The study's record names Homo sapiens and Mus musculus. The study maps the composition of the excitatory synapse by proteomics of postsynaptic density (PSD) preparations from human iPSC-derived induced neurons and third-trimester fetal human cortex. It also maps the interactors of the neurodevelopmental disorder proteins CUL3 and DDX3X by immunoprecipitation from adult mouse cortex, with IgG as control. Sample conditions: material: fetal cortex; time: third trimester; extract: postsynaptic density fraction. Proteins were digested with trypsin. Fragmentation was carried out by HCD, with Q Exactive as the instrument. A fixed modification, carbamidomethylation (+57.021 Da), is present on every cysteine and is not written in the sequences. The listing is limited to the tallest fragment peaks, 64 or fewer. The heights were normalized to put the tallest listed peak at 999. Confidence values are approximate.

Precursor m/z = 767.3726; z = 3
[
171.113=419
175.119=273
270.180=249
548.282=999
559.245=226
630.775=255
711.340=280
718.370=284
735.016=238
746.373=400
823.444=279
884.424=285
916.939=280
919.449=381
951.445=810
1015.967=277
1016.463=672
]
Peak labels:
b2 171.113
y1 175.119
b3 270.180
y4 548.282
y6 823.444
y15-CH4SO++ 919.449
y15++ 951.445
y16++ 1015.967
Candidate: VAVEAPM(ox)REEYADFKPFER (confidence 0.90)
Monoisotopic mass: 2299.0943 Da; Precursor error: +0.7 ppm; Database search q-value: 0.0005; Taxon: Homo sapiens; Stretches of unproven order: V1-A2, A5-D13, F14-K15, P16-E18